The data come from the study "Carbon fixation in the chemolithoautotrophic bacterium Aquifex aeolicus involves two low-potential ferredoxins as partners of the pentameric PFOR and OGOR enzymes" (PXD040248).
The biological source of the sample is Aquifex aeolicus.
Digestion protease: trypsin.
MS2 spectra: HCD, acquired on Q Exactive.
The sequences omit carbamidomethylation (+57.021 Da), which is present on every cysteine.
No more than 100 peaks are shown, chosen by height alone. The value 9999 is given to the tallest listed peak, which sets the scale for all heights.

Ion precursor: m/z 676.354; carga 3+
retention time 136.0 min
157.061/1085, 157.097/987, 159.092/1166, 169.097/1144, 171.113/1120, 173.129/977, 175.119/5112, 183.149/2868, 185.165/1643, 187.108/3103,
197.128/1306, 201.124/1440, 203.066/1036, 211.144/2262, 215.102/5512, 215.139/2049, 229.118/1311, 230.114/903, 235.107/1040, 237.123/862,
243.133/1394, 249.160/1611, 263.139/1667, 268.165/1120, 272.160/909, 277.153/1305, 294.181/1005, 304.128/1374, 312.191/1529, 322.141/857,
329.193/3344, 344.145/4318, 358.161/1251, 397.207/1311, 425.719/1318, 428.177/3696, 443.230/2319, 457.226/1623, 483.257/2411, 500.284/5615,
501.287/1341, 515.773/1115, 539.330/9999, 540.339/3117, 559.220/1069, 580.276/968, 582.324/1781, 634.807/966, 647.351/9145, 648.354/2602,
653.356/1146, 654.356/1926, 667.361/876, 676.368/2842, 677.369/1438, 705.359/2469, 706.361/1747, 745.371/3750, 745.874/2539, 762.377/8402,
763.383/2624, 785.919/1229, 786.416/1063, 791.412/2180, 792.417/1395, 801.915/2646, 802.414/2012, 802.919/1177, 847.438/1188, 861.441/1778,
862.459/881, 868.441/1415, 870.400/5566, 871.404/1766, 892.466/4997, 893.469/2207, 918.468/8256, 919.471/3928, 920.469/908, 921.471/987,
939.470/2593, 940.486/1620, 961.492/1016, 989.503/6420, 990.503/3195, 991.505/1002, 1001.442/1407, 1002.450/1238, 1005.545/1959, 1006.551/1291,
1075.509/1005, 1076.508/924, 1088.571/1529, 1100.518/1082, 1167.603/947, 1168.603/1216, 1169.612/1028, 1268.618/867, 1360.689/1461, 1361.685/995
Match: VDELPLGSGAVAGVDFPLDR
Estimated probability: 0.99
Calculated monoisotopic mass: 2026.0371 Da
Cleavages seen: 13 of 19
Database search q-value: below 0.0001
Protein match: Argininosuccinate lyase (argH, O67383)
Residues: 190-209
Species: Aquifex aeolicus
Observed mass: 2026.040 Da
Residues the ladder does not order: V1-D2, P5-L6, G7-G9, P17-D19
Ion assignments: {"175.119": "y1", "187.108": "a2", "215.102": "b2", "268.165": "internal-PLG", "344.145": "b3", "358.161": "internal-DEL", "457.226": "b4", "483.257": "y4-NH3", "500.284": "y4", "501.287": "y4 isotope", "647.351": "y5", "648.354": "y5 isotope", "667.361": "b6", "762.377": "y6", "763.383": "y6 isotope", "785.919": "y16 2+", "786.416": "y16 2+ isotope", "861.441": "y7", "868.441": "b9", "918.468": "y8", "919.471": "y8 isotope", "920.469": "y8 2nd isotope", "921.471": "b10-H2O", "939.470": "b10", "989.503": "y9", "990.503": "y9 isotope", "991.505": "y9 2nd isotope", "1088.571": "y10", "1360.689": "y14", "1361.685": "y14 isotope"}